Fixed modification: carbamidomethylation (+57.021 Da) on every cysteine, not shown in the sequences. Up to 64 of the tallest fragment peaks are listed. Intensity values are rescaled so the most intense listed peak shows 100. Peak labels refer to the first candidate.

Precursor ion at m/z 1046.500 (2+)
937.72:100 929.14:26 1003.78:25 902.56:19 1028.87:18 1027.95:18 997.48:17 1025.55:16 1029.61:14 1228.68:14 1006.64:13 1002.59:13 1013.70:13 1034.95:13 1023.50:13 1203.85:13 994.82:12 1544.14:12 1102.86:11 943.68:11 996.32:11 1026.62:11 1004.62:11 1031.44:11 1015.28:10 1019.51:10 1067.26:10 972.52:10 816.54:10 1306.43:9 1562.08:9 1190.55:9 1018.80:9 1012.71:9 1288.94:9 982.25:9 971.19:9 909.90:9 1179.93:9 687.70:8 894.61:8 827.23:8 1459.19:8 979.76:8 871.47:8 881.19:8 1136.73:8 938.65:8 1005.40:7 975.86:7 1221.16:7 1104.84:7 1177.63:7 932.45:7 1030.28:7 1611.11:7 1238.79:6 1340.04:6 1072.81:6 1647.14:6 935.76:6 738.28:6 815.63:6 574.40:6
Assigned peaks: {"574.40": "y5", "687.70": "y6", "815.63": "y7", "902.56": "y8", "1003.78": "y9", "1102.86": "y10", "1203.85": "y11", "1562.08": "y14", "937.72": "y17(2+)", "1190.55": "b11", "1647.14": "b15", "871.47": "b8-18", "972.52": "b9-18", "1072.81": "b10-17", "1004.62": "y9 M+1"}
Peptide: FAPTNQDDTVTSQLQN[Deamidated]GVR
Match probability: 0.90
PTMs: deamidation on N16; Calculated monoisotopic mass: 2090.9869 Da; Share of listed intensity explained: 33%; Backbone bonds with an ion: 10 of 18; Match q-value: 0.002; Precursor neutral mass: 2090.985 Da

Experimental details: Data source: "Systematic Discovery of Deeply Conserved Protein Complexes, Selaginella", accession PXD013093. Sample organism: Selaginella moellendorffii. Sample details: run type: fraction series; material: green tissue; extract: native protein extract, size exclusion chromatography; fraction: SEC fraction 30. Proteins were cut into peptides with trypsin. Tandem mass spectra were obtained on Orbitrap Fusion Lumos. MS2 resolution: low (0.5 m/z tolerance).